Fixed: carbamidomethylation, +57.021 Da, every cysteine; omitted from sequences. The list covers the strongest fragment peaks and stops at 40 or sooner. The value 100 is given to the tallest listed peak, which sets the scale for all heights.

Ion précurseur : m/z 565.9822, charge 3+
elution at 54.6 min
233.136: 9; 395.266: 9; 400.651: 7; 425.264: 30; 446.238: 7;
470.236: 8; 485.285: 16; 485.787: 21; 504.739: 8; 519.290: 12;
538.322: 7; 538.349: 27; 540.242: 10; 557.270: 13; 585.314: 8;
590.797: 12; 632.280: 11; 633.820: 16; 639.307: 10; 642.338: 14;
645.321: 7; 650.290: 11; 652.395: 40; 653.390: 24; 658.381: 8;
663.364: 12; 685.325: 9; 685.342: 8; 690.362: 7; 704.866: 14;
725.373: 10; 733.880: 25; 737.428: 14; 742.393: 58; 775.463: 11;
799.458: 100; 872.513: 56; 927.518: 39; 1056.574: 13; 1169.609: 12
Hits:
#1 VLSINNQQFNILHR [0.99]
Mods: none | Elemental formula: C75H122N24O21 | Explained intensity: 53% | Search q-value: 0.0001 | Neutral mass: 1694.925 Da
Fragment ions:
395.27,b4-H2O
425.26,y3
470.24,internal-INNQ
538.35,y4
585.31,y9^2+
633.82,y10-NH3^2+
642.34,y10^2+
652.40,y5
690.36,y11-NH3^2+
733.88,y12-NH3^2+
742.39,y12^2+
799.46,y6
927.52,y7
1169.61,y9

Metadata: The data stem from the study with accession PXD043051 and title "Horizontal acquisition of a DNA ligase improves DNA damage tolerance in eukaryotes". Sample origin: Adineta vaga. Sample conditions: material: whole animal soluble protein extract. Cleaved with trypsin. What were the spectra measured on? timsTOF Pro.